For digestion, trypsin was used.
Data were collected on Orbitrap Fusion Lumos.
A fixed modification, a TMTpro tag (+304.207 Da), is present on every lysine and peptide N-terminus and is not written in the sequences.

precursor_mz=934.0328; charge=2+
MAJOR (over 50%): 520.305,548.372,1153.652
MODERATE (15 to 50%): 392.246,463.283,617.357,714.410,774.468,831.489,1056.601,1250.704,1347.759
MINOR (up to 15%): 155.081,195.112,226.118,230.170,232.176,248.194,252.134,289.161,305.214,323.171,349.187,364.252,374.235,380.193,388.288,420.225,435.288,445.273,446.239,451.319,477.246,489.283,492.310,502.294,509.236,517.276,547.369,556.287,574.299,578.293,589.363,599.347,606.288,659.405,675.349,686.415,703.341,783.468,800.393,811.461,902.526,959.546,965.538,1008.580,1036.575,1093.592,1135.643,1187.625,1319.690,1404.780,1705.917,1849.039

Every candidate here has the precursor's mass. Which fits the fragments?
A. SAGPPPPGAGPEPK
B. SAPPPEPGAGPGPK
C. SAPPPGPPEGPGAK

The answer is A. In terms of matched b and y ions, the counts are 21 for A, 6 for B and 7 for C.

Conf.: high, 99%
Marked peaks:
155.081  int. GP
195.112  int. PP
226.118  int. AGP
252.134  int. GPP
305.214  tag ion
323.171  int. AGPP
349.187  int. GPPP
364.252  a1
380.193  int. PPGAG
392.246  b1
420.225  int. PPPGA
435.288  a2
445.273  b2-18
446.239  int. PPPPG
451.319  y1
463.283  b2
477.246  int. PPPGAG
492.310  a3
502.294  b3-18
509.236  int. PGAGPE
517.276  int. PPPPGA
520.305  b3
548.372  y2
589.363  a4
599.347  b4-18
617.357  b4
659.405  y3-18
686.415  a5
714.410  b5
774.468  y4
783.468  a6
811.461  b6
831.489  y5
902.526  y6
959.546  y7
965.538  b8
1008.580  a9
1036.575  b9
1056.601  y8
1093.592  b10
1135.643  y9-18
1153.652  y9
1250.704  y10
1319.690  b12
1347.759  y11
1404.780  y12